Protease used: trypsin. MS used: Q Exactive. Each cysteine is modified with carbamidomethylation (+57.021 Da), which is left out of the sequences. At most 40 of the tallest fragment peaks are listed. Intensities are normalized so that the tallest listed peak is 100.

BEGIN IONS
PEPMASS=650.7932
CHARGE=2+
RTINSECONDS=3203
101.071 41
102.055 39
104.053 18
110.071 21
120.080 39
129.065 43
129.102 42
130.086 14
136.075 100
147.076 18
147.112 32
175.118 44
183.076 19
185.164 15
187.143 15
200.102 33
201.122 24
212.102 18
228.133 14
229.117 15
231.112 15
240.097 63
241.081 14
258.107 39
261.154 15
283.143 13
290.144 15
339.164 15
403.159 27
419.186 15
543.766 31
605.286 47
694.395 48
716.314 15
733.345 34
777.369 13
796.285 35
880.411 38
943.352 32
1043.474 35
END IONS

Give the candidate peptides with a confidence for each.
1. EQYFQSVEDR	0.99

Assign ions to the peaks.
immonium Y (136.075) | b2-H2O+ (240.097) | y5+ (605.286) | y1+ (175.118) | immonium Q (101.071) | b2+ (258.107) | immonium F (120.080) | a1+ (102.055) | y7+ (880.411) | y8+ (1043.474) | y6+ (733.345) | b3-H2O+ (403.159) | int(VE-CO) (201.122) | y6-NH3+ (716.314) | int(VE) (229.117) | y2+ (290.144) | y3+ (419.186) | b2-NH3+ (241.081)

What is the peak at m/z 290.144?
That peak, m/z 290.144, is y2+: the last 2 residues (DR), charge 1+.

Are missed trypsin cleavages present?
Zero.

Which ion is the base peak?
Ion immonium Y is the peak at m/z 136.075: the immonium ion of tyrosine.

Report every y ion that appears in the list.
y1, y2, y3, y5, y6, y7 and y8.